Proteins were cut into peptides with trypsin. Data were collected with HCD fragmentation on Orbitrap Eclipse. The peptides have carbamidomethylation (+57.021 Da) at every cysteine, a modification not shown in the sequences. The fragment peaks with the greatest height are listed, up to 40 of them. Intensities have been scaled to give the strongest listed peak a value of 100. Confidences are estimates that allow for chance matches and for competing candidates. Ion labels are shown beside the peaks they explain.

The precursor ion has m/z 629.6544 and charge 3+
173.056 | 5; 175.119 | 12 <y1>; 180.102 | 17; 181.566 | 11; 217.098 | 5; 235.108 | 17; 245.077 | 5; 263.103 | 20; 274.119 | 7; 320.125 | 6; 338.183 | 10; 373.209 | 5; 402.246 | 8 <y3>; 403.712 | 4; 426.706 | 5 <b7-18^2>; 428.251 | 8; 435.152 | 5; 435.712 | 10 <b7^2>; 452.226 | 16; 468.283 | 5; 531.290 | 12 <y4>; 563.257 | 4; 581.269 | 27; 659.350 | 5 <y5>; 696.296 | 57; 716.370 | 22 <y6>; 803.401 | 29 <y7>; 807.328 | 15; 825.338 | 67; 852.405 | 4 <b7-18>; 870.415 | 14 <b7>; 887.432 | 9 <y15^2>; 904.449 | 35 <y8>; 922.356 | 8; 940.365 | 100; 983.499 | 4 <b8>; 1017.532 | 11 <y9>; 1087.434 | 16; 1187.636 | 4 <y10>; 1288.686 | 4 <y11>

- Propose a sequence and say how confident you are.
  LM[Oxidation]SNHTK[Acetyl]ITSGQELNR
Chance of being right: 99%

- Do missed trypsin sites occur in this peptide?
  None present.

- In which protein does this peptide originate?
  Mitochondrial GTP/GDP carrier protein 1 (GGC1, P38988), residues 38 to 53.

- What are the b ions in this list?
  b7 and b8.

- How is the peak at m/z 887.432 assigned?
  The signal at m/z 887.432 is annotated y15^2: the last 15 residues (MSNHTKITSGQELNR), charge 2+.